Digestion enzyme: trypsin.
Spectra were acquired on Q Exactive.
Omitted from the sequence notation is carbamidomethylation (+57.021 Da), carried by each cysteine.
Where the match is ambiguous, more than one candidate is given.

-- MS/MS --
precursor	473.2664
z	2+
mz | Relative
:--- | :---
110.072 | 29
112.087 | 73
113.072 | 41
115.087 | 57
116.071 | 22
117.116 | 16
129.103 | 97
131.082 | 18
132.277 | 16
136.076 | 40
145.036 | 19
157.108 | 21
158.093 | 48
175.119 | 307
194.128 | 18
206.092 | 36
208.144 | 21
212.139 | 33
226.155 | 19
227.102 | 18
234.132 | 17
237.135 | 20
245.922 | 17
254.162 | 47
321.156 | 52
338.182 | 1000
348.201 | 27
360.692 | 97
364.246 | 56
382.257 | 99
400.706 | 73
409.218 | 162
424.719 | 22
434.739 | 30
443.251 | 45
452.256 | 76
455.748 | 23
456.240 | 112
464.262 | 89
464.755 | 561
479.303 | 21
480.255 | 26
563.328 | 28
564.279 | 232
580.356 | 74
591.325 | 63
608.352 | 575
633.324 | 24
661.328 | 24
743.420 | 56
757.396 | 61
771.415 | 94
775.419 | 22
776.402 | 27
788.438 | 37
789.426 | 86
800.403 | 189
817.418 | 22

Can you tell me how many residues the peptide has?
It contains 7 residues.

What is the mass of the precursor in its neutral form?
First m/z − 1.00728, then × 2: 944.518 Da.

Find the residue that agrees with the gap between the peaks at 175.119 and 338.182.
The observed gap, 163.063, agrees with the residue mass of tyrosine (Y), 163.063.

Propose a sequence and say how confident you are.
KPRPEYR
How sure: almost certain, 99%

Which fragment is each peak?
y2: 338.182
b5: 608.352
precursor-17^2+: 464.755
y1: 175.119
y4: 564.279
y6-17: 800.403
y6^2+: 409.218
b3: 382.257
y5^2+: 360.692
b6: 771.415
precursor-18^2+: 464.262
a5: 580.356
immonium R-17: 112.087
y6-17^2+: 400.706
b5-17: 591.325
b3-18: 364.246
a6: 743.420
y2-17: 321.156
y1-17: 158.093
internal PR: 254.162
immonium Y: 136.076
internal PRPE: 480.255
y1-18: 157.108
b4: 479.303
b2-18: 208.144
b2: 226.155
internal PE: 227.102

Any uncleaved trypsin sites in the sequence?
Zero.